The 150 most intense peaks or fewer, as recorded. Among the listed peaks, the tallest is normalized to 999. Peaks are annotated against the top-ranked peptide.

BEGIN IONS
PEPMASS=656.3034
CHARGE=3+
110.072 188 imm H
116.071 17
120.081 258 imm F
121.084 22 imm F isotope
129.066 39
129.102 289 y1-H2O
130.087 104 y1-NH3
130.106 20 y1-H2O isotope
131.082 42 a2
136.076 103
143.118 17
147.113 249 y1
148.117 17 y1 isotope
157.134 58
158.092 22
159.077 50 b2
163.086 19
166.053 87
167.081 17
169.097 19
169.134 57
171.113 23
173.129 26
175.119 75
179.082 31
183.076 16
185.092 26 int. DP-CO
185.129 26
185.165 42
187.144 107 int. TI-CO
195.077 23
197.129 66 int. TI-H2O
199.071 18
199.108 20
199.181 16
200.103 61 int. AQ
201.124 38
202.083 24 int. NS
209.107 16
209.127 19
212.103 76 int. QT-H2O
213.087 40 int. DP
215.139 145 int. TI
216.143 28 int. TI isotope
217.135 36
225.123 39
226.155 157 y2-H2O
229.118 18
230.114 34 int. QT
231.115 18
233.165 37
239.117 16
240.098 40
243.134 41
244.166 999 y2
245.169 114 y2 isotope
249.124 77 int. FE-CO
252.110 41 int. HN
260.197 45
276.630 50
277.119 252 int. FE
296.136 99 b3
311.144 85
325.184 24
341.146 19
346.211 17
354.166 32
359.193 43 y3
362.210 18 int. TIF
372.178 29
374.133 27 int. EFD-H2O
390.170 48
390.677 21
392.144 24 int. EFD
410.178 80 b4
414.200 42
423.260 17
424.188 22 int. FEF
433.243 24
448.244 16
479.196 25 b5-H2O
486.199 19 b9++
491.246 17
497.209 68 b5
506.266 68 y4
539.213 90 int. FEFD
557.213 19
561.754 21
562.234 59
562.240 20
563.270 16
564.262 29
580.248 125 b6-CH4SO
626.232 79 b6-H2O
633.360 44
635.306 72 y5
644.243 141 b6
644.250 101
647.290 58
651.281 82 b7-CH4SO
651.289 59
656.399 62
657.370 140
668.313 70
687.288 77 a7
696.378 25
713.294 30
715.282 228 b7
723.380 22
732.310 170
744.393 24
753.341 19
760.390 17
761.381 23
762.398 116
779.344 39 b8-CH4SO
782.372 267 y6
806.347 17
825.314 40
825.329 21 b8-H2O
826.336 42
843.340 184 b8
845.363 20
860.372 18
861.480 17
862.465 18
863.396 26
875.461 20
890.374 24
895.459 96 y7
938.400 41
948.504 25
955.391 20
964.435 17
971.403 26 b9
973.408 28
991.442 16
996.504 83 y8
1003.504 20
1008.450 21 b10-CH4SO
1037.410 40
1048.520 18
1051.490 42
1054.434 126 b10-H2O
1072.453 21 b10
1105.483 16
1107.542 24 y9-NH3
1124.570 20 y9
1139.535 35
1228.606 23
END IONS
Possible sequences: {"SAHNSM(+15.99)AQQTIFEFDPK": "99%"}
Modifications: oxidation on M6
Share of listed intensity explained: 64%
Bonds covered: 15 of 16
Precursor neutral mass: 1965.888 Da

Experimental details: Species in the dataset: Spodoptera frugiperda and Trichoplusia ni. Sample conditions: strain: Sf21; material: cells; extract: tryptic peptides, high pH reversed-phase prefractionated; method: MaxQuant Andromeda peak list, HCD FTMS. The peptides come from proteins digested with trypsin. Multiply charged fragments may be listed at their singly charged m/z, since the data were charge-deconvoluted.